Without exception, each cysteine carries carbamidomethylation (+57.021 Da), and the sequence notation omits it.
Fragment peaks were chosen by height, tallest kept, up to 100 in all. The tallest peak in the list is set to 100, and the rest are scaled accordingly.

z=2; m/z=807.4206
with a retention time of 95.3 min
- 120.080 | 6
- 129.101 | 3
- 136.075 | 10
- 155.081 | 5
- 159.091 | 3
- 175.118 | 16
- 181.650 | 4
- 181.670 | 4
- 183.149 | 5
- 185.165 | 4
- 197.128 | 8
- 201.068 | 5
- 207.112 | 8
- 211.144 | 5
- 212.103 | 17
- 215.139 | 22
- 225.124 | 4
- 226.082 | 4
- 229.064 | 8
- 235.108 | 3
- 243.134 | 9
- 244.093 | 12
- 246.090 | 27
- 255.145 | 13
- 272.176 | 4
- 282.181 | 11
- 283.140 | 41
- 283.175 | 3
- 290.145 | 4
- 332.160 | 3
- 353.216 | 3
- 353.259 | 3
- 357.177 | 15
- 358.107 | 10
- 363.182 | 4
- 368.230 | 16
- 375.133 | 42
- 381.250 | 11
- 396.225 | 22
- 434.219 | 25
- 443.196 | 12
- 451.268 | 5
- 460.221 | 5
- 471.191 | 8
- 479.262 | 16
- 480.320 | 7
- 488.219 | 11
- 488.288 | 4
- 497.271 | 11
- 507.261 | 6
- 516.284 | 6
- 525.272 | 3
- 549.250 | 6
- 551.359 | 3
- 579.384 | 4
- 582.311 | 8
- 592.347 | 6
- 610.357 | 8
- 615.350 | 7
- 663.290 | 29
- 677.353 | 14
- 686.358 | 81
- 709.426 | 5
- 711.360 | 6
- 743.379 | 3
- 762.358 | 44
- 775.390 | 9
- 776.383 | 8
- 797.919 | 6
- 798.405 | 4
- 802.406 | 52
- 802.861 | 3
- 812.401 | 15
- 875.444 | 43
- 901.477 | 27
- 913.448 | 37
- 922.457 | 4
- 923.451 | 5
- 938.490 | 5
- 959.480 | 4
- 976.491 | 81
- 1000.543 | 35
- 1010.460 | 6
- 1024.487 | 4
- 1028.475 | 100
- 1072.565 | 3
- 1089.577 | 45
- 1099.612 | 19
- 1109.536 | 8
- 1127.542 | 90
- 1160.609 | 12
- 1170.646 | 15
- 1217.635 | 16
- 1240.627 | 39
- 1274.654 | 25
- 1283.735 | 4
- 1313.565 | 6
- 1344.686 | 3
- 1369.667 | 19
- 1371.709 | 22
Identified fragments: {"y1 +R": 175.118, "y3 +GM": 363.182, "y4 +A": 434.219, "y5 +D": 549.250, "y6 +N": 663.290, "y7 +V": 762.358, "y8 +L": 875.444, "y9 +T": 976.491, "y10 +L": 1089.577, "y11 +A": 1160.609, "y12 +G": 1217.635, "y13 +G": 1274.654, "y14 +P": 1371.709, "y14(2+)": 686.358, "b2 +EL": 243.134, "b6": 525.272, "y14-18(2+)": 677.353, "b2-18": 225.124, "b6-18": 507.261, "a2": 215.139, "a6": 497.271, "int PGG": 212.103, "int DAG": 244.093, "int PGGA": 283.140, "int PGGAL": 396.225}
What it could be:
* ELPGGALTLVNDAGMR	99%
PTMs: none
Elemental formula: C68H116N20O23S
Calculated mass: 1612.8243 Da
Precursor error: +1.5 ppm
Explained intensity: 40%
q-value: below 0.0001
Protein: UPF0098 protein Rv2140c (Rv2140c, P9WFN1)
Order not shown by the fragments: E1-L2, G14-M15
Probable second peptide in the scan: MNELVDTTEMYLR/2 at m/z 807.88, with b2 246.090, b3 375.133, y3 451.268, b4 488.219, y4 582.311, y6 812.401, y7 913.448, y8 1028.475, y9 1127.542, y10 1240.627, y11 1369.667

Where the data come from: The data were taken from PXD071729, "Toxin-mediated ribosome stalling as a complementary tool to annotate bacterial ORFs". The sample was obtained from Mycobacterium tuberculosis H37Rv. The study uses induction of the ribosome-stalling toxin VapC4 in Mycobacterium tuberculosis to find newly synthesized proteins and help annotate open reading frames. A vapC4 expression plasmid was induced (or not) with anhydrotetracycline in a parental strain and a vapBC4 deletion strain, and nascent proteins were labelled and enriched. The proteins underwent trypsin digestion. Spectra were acquired on Orbitrap Eclipse.